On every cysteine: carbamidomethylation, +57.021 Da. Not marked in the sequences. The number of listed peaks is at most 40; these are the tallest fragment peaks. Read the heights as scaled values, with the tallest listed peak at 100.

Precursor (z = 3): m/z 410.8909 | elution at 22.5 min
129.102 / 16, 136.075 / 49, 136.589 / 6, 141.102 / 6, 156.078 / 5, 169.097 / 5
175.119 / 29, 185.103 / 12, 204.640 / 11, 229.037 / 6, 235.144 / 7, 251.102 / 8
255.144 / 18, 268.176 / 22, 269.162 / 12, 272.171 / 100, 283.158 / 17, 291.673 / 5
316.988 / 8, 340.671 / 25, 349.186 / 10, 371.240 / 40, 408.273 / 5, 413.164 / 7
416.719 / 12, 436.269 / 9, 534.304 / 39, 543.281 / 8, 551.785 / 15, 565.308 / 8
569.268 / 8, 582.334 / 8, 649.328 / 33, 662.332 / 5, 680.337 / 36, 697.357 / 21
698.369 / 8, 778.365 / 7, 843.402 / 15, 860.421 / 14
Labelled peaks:
  272.171 y2
  136.075 imm(Y)
  371.240 y3
  534.304 y4
  680.337 b6-17
  649.328 y5
  175.119 y1
  340.671 b6-17^2
  268.176 b2-17
  697.357 b6
  255.144 y2-17
  283.158 b5-17^2
  551.785 y9^2
  843.402 b7-17
  860.421 b7
  349.186 b6^2
  436.269 b4-17
  582.334 b5
  565.308 b5-17
  778.365 y6
  413.164 int PAED
  141.102 int PA-28
  136.589 y2^2
  169.097 int PA
  291.673 b5^2
Peptide: KRPAEDYVPR, secure, 99%
Mods: none | Explained intensity: 80% | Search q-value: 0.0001 | Observed mass: 1229.651 Da | Residues the ladder does not order: R2-A4

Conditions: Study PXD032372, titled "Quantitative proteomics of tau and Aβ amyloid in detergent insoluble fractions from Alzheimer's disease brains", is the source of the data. Source species: Homo sapiens. Peptides were produced with Lys-N as the protease. Note that the data were acquired on Orbitrap Eclipse with HCD fragmentation.